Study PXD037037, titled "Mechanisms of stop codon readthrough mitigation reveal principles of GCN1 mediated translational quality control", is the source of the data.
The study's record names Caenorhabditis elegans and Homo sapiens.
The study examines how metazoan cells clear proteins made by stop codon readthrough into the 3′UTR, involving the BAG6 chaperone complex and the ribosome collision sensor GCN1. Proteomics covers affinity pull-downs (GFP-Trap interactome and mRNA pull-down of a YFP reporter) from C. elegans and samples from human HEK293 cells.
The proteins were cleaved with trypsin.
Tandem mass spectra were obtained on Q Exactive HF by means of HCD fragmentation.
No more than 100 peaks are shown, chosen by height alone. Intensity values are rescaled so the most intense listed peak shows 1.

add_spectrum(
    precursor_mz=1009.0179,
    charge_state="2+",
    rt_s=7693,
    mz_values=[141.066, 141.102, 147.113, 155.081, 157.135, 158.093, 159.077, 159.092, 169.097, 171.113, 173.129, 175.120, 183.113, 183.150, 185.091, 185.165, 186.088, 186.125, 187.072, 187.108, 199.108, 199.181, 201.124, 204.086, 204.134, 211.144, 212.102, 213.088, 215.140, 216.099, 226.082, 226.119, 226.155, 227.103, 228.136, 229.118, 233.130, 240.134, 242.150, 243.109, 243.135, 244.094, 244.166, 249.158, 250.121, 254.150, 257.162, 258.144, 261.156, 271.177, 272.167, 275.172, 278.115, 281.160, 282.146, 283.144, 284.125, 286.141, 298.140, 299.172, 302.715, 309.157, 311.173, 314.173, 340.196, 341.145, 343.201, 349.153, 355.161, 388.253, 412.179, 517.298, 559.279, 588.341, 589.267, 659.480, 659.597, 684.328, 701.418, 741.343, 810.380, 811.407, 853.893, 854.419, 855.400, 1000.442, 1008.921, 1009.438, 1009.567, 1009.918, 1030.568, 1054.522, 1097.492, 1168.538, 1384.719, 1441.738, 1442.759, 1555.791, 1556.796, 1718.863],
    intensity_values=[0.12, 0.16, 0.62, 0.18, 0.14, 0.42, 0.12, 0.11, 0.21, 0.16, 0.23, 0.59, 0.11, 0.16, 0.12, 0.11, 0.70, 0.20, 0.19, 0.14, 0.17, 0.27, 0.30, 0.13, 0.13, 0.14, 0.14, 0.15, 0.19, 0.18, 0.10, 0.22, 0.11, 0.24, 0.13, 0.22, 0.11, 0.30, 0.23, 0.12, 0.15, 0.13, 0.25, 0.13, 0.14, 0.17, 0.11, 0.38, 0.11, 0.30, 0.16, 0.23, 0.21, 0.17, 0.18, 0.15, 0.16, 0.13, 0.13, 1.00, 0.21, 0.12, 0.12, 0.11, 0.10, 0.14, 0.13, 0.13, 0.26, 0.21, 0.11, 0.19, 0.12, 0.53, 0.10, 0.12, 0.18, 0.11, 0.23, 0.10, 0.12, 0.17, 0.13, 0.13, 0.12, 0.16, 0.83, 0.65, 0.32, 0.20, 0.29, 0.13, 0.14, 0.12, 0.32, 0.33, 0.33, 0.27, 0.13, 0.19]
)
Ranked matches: {"NALYNGPEQSELIAEIQK": 0.99}
Precursor mass error: +2.4 ppm | Share of listed intensity explained: 35% | Bonds covered: 12 of 17 | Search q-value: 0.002 | Protein: Peptidase M16 N-terminal domain-containing protein (ucr-2.3, Q9TZ33) | Specificity: one end was not made by the enzyme | Order not shown by the fragments: N1-A2, P7-Q9, S10-L12
Labelled peaks: 147.113 (y1), 275.172 (y2), 388.253 (y3), 517.298 (y4), 588.341 (y5), 701.418 (y6), 1030.568 (y9), 1384.719 (y12), 1441.738 (y13), 1555.791 (y14), 1718.863 (y15), 186.088 (b2), 299.172 (b3), 257.162 (y2-H2O), 258.144 (y2-NH3), 281.160 (b3-H2O), 282.146 (b3-NH3), 158.093 (a2), 271.177 (a3), 284.125 (GPE internal), 314.173 (IAE internal), 355.161 (PEQ internal), 1556.796 (y14 M+1)